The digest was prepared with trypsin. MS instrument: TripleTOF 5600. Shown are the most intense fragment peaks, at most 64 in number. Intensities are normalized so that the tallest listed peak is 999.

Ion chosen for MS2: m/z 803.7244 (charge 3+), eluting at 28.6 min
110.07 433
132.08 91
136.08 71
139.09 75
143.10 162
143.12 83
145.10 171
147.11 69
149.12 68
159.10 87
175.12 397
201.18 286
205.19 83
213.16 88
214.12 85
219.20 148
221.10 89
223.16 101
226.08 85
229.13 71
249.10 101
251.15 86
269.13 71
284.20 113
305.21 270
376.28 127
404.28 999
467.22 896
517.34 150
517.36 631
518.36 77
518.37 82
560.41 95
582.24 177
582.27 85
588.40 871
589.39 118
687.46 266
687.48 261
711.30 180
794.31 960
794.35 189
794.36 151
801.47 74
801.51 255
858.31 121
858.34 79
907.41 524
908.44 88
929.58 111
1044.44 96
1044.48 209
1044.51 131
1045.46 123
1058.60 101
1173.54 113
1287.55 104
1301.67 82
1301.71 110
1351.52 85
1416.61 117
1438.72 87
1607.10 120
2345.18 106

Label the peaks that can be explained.
175.12 = y1 | 467.22 = y3 | 582.24 = y4 | 711.30 = y5 | 858.34 = y6 | 404.28 = b1 | 517.36 = b2 | 588.40 = b3 | 687.48 = b4 | 801.51 = b5 | 929.58 = b6 | 1058.60 = b7 | 1301.71 = b9 | 907.41 = y7-64 | 1044.48 = y8-64 | 1416.61 = y11-64 | 1044.51 = b15-18(2+) | 376.28 = a1 | 560.41 = a3 | 214.12 = int. VN | 223.16 = int. HL-28 | 251.15 = int. HL | 284.20 = int. LAV | 110.07 = imm. H | 136.08 = imm. Y | 305.21 = whole tag

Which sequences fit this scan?
[iTRAQ8plex]-VLAVNQENEHLM[Oxidation]EDYER [high]

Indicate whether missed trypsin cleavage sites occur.
None.

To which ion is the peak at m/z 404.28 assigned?
The m/z 404.28 peak is b1, meaning the first residue (V), charge 1+.

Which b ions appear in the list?
b1, b2, b3, b4, b5, b6, b7 and b9.